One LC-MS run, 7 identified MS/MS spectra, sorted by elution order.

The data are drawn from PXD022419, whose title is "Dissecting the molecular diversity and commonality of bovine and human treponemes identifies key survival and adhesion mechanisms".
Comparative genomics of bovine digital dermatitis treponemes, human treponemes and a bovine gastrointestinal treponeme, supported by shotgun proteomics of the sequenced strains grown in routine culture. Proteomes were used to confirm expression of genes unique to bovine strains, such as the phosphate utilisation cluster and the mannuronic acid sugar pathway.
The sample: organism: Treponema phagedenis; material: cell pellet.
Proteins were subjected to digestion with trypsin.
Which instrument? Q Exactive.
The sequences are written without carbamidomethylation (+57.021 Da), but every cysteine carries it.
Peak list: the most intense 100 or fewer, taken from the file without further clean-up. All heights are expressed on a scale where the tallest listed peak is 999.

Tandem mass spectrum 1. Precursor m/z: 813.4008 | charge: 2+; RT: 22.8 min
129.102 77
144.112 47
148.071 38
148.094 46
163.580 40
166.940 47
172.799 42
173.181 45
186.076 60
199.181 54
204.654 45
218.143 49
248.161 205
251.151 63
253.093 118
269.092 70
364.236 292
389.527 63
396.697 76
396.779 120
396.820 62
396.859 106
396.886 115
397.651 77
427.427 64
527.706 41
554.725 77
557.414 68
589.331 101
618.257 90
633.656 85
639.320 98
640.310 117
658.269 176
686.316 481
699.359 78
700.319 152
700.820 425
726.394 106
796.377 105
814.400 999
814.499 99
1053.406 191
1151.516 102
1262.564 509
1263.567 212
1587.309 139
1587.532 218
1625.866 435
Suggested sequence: ILHDEEYHNQVTK [99%]
Modified residues: none
Matched intensity: 25%
Marked peaks: 129.10 [y1-H2O] | 199.18 [a2] | 248.16 [y2] | 364.24 [b3] | 589.33 [y5] | 700.32 [y11++] | 726.39 [y6] | 1151.52 [b9] | 1262.56 [y10] | 1263.57 [y10 M+1]

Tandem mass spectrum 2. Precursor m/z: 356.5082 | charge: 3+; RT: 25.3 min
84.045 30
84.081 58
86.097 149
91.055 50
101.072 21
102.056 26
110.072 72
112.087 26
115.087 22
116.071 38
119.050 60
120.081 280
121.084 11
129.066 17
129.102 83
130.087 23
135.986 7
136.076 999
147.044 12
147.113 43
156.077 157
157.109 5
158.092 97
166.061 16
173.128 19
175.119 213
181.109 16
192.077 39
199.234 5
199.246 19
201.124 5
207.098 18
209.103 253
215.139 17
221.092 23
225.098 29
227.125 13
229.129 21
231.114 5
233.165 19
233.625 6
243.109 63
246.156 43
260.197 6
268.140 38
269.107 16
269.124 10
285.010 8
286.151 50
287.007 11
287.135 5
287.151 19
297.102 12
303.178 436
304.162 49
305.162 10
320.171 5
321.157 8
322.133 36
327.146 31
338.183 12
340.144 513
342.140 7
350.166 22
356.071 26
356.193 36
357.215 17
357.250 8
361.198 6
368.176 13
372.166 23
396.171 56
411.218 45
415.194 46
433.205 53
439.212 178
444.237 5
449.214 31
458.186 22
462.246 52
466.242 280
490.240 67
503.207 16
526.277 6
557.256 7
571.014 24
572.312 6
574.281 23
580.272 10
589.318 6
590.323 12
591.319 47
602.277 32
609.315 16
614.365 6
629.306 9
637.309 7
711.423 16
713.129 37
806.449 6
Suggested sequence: AHMVYYGAR [99%]
Modified residues: none
Matched intensity: 61%
Marked peaks: 101.07 [internal GA-CO] | 110.07 [immonium H] | 112.09 [immonium R-NH3] | 129.07 [internal GA] | 136.08 [immonium Y] | 157.11 [y1-H2O] | 158.09 [y1-NH3] | 175.12 [y1] | 181.11 [a2] | 209.10 [b2] | 221.09 [internal YG] | 229.13 [y2-NH3] | 233.63 [y4++] | 246.16 [y2] | 269.11 [internal HM] | 286.15 [y3-NH3] | 303.18 [y3] | 322.13 [b3-H2O] | 340.14 [b3] | 368.18 [internal HMV] | 411.22 [a4] | 439.21 [b4] | 449.21 [y4-NH3] | 466.24 [y4] | 574.28 [a5] | 602.28 [b5] | 629.31 [y5]

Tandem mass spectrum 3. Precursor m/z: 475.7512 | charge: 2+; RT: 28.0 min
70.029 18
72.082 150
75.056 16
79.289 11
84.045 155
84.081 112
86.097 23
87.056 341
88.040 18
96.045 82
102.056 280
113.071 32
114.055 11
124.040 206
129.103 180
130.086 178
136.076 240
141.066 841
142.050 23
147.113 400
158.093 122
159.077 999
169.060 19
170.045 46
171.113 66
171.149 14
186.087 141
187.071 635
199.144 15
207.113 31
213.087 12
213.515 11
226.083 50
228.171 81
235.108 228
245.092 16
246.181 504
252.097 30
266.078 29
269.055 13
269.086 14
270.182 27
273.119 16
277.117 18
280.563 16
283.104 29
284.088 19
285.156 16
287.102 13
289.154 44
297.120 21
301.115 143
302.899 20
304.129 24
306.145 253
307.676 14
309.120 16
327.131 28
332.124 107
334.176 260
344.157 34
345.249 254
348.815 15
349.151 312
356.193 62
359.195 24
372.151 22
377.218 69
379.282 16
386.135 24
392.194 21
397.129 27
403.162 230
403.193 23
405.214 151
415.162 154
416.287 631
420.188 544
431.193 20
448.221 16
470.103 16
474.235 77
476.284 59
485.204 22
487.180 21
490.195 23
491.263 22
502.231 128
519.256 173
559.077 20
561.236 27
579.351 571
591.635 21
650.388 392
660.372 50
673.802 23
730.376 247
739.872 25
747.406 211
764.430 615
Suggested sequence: GENAYAVVK [99%]
Modified residues: none
Matched intensity: 73%
Marked peaks: 72.08 [immonium V] | 84.05 [immonium E-H2O] | 84.08 [immonium K-NH3] | 87.06 [immonium N] | 102.06 [immonium E] | 129.10 [y1-H2O] | 130.09 [y1-NH3] | 136.08 [immonium Y] | 147.11 [y1] | 158.09 [internal NA-CO] | 159.08 [a2] | 169.06 [b2-H2O] | 171.11 [internal AV] | 171.15 [internal VV-CO] | 186.09 [internal NA] | 187.07 [b2] | 199.14 [internal VV] | 207.11 [internal AY-CO] | 228.17 [y2-H2O] | 235.11 [internal AY] | 246.18 [y2] | 270.18 [internal AVV] | 273.12 [a3] | 283.10 [b3-H2O] | 284.09 [b3-NH3] | 301.12 [b3] | 306.15 [internal AYA] | 334.18 [internal YAV] | 344.16 [a4] | 345.25 [y3] | 349.15 [internal NAY] | 372.15 [b4] | 405.21 [internal AYAV] | 416.29 [y4] | 420.19 [internal NAYA] | 579.35 [y5] | 650.39 [y6] | 747.41 [y7-NH3] | 764.43 [y7]

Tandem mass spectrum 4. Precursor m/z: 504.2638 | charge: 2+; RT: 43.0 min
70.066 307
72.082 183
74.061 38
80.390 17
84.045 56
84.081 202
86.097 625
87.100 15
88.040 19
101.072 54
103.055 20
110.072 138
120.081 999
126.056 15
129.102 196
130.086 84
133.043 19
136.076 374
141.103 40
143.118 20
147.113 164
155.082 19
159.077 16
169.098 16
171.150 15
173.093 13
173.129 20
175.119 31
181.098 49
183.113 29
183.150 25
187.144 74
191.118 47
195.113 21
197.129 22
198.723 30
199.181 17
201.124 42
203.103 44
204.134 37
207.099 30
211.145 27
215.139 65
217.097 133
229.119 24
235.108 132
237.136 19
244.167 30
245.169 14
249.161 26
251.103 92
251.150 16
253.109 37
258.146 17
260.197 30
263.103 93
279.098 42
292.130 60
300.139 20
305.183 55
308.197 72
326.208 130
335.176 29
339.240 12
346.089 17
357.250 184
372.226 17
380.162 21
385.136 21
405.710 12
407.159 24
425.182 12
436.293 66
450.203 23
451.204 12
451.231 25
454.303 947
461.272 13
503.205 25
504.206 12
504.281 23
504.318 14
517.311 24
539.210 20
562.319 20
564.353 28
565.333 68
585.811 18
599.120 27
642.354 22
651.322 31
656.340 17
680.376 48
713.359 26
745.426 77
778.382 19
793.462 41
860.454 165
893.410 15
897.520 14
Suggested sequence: FDYQPPLK [99%]
Modified residues: none
Matched intensity: 70%
Marked peaks: 70.07 [immonium P] | 84.05 [immonium Q-NH3] | 84.08 [immonium K-NH3] | 86.10 [immonium L/I] | 87.10 [immonium L/I M+1] | 88.04 [immonium D] | 101.07 [immonium Q] | 120.08 [immonium F] | 129.10 [y1-H2O] | 130.09 [y1-NH3] | 136.08 [immonium Y] | 147.11 [y1] | 183.15 [internal PL-CO] | 195.11 [internal PP] | 211.15 [internal PL] | 235.11 [a2] | 251.10 [internal DY-CO] | 260.20 [y2] | 263.10 [b2] | 279.10 [internal DY] | 292.13 [internal YQ] | 308.20 [internal PPL] | 339.24 [y3-H2O] | 357.25 [y3] | 407.16 [internal DYQ] | 436.29 [y4-H2O] | 454.30 [y4] | 504.21 [internal DYQP] | 565.33 [y5-NH3] | 745.43 [y6] | 860.45 [y7]

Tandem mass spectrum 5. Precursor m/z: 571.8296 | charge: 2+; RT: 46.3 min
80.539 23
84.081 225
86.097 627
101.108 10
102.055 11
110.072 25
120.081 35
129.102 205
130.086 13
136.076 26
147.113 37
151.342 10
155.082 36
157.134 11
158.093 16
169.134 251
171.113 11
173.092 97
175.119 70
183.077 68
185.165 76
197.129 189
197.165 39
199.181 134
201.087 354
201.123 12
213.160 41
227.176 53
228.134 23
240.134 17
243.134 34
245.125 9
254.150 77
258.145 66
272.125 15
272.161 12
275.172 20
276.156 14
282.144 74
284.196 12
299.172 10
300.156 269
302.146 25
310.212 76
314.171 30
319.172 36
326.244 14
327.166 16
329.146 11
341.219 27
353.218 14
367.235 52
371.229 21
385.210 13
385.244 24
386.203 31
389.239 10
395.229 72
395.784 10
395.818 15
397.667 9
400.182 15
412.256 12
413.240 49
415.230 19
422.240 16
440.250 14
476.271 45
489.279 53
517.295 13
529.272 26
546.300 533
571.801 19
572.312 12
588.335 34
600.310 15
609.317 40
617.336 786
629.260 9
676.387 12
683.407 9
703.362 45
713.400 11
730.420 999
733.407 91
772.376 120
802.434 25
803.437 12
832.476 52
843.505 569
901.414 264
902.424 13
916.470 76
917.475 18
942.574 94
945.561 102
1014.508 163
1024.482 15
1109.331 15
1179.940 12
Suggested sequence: EAVILAGGLGSR [99%]
Modified residues: none
Matched intensity: 65%
Marked peaks: 86.10 [immonium L/I] | 102.06 [a1] | 158.09 [y1-NH3] | 171.11 [internal AV] | 173.09 [a2] | 175.12 [y1] | 183.08 [b2-H2O] | 185.17 [internal VI-CO] | 199.18 [internal IL-CO] | 201.09 [b2] | 213.16 [internal VI] | 227.18 [internal IL] | 228.13 [internal GGL] | 240.13 [internal LGS-H2O] | 245.13 [y2-NH3] | 258.15 [internal LGS] | 272.16 [a3] | 282.14 [b3-H2O] | 284.20 [internal AVI] | 299.17 [internal LAGG] | 300.16 [b3] | 302.15 [y3-NH3] | 319.17 [y3] | 326.24 [internal VIL] | 385.24 [a4] | 395.23 [b4-H2O] | 413.24 [b4] | 415.23 [y4-NH3] | 489.28 [y5] | 529.27 [y6-NH3] | 546.30 [y6] | 600.31 [y7-NH3] | 617.34 [y7] | 713.40 [y8-NH3] | 730.42 [y8] | 843.51 [y9] | 942.57 [y10]
Apparently also in the isolation window: KIEYFTWR (2+), giving 371.23 [b3] | 609.32 [y4] | 772.38 [y5] | 901.41 [y6] | 1014.51 [y7]

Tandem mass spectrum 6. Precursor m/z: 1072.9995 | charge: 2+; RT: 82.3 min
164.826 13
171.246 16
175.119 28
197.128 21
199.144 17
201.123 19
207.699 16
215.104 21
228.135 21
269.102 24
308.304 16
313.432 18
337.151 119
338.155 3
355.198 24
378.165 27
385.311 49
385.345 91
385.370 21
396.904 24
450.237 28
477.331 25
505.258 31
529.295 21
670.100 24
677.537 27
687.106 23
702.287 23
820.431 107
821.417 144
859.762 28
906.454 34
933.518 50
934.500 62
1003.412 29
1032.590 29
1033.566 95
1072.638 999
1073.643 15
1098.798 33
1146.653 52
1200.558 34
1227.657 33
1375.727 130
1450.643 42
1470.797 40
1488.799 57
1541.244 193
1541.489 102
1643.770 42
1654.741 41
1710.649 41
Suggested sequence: VDYLGFSYYMSNTVSAEAK [90%]
Modified residues: none
Matched intensity: 8%
Marked peaks: 201.12 [y2-NH3] | 215.10 [b2] | 378.17 [b3] | 505.26 [y5] | 906.45 [y9] | 1200.56 [y11] | 1450.64 [y13] | 1654.74 [y15]

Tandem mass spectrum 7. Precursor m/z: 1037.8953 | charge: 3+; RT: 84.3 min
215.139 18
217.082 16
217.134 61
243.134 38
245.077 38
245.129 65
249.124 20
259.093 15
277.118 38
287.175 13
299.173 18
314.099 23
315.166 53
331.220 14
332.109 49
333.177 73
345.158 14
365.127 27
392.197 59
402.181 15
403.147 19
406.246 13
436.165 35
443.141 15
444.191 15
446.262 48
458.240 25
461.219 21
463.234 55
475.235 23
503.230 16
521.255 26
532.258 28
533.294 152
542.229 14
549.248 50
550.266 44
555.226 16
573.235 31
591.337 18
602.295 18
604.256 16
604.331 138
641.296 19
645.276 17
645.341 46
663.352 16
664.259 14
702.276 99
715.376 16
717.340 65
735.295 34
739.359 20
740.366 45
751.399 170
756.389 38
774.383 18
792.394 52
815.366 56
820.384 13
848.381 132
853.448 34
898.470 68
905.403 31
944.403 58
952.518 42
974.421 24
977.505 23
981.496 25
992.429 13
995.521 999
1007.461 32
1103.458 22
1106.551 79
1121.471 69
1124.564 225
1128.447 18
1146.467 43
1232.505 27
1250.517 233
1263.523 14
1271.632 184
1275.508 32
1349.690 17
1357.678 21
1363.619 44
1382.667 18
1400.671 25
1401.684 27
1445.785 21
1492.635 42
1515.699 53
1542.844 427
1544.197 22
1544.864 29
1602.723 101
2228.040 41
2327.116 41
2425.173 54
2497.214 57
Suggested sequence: LGQIETNPQFTQIVPPSEMVVLVTLETK [90%]
Modified residues: none
Matched intensity: 11%
Marked peaks: 299.17 [b3] | 591.34 [y5] | 739.36 [b7-NH3] | 756.39 [b7] | 853.45 [b8] | 981.50 [b9] | 1357.68 [b12] | 1445.79 [y13] | 1542.84 [y14]